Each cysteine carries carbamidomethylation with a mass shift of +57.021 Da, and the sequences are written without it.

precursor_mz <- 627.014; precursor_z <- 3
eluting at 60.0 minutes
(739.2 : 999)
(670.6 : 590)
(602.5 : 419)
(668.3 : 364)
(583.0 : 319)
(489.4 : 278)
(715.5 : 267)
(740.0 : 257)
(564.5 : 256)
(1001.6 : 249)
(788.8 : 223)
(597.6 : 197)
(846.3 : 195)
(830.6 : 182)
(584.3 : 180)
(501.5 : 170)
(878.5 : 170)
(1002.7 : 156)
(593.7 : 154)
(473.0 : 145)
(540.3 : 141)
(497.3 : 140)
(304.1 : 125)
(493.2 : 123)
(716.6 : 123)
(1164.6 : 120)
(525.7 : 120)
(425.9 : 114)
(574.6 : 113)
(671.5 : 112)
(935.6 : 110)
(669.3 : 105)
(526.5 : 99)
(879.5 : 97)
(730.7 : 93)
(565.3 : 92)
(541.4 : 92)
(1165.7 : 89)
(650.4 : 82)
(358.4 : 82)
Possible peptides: {"TSDVHGAPLGNDILTLKK": "99%"}
Mods: none; Elemental formula: C82H139N23O27; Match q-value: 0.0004; Source protein: transketolase (tktA, Q600M4); Species: Mesomycoplasma hyopneumoniae; Measured neutral mass: 1878.020 Da; Residues the ladder does not order: G6-A7, P8-L9, T15-K18
Assignments:
| m/z | ion |
|---|---|
| 304.1 | b3 |
| 358.4 | y6^2+ |
| 473.0 | y8^2+ |
| 489.4 | y4 |
| 501.5 | y9^2+ |
| 540.3 | b5 |
| 564.5 | y16^3+ |
| 583.0 | b12^2+ |
| 593.7 | y17^3+ |
| 597.6 | y11-H2O^2+ |
| 602.5 | y5 |
| 650.4 | b7-H2O |
| 668.3 | b7 |
| 669.3 | b7 M+1 |
| 670.6 | y13^2+ |
| 715.5 | y6 |
| 716.6 | y6 M+1 |
| 739.2 | y14^2+ |
| 788.8 | y15^2+ |
| 830.6 | y7 |
| 846.3 | y16^2+ |
| 878.5 | b9 |
| 879.5 | b9 M+1 |
| 935.6 | b10 |
| 1001.6 | y9 |
| 1002.7 | y9 M+1 |
| 1164.6 | b12 |
| 1165.7 | b12 M+1 |

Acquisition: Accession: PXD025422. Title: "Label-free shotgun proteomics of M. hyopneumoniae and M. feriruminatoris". Organisms in this study: Mesomycoplasma hyopneumoniae 232 and Mycoplasma feriruminatoris. The sample: strain: 232; material: cells; medium: Hayflick medium without glucose with 0.5% sodium pyruvate; time: 48 h growth. Proteins were cut into peptides with trypsin. Tandem mass spectra were obtained on LTQ Orbitrap Velos by means of CID fragmentation. The fragment scans are low resolution (about ±0.5 m/z).